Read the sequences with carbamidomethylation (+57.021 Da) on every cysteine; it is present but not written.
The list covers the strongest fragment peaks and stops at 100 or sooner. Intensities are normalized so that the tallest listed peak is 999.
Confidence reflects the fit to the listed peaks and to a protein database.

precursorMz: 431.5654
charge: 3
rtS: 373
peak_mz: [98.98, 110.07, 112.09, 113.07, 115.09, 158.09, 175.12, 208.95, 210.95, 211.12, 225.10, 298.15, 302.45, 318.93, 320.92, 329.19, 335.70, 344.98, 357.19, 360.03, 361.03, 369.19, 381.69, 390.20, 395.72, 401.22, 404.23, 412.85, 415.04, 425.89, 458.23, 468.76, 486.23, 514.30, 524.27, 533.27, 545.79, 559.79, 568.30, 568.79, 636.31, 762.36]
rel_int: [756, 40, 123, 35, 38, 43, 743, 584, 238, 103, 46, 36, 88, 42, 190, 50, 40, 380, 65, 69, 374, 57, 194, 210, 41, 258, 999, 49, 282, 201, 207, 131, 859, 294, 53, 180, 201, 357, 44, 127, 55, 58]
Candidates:
* AREEHRIPER (confidence 0.99)
Mods: none
Calculated mass: 1291.6745 Da
Mass error: -0.1 ppm
Matched intensity: 59%
Bonds covered: 7 of 9
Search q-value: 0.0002
Protein: Inter-alpha-trypsin inhibitor heavy chain H3 (ITIH3, Q06033)
Taxon: Homo sapiens
Marked peaks:
m/z 175.12: y1
m/z 401.22: y3
m/z 514.30: y4
m/z 335.70: y5(2+)
m/z 404.23: y6(2+)
m/z 468.76: y7(2+)
m/z 533.27: y8(2+)
m/z 357.19: b3
m/z 486.23: b4
m/z 390.20: b6(2+)
m/z 559.79: b9(2+)
m/z 158.09: y1-17
m/z 395.72: y6-17(2+)
m/z 524.27: y8-18(2+)
m/z 211.12: b2-17
m/z 762.36: b6-17
m/z 381.69: b6-17(2+)
m/z 329.19: a3
m/z 458.23: a4
m/z 425.89: precursor-17(3+)
m/z 110.07: imm H
m/z 112.09: imm R-17

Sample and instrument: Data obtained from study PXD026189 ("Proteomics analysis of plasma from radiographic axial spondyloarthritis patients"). Organism of origin: Homo sapiens. Recorded for this sample: material: depleted plasma; time: baseline; treatment: none (pre-treatment); clinical group: axial spondyloarthritis, non-responder. Digestion enzyme: trypsin. Note that the instrument was Q Exactive HF.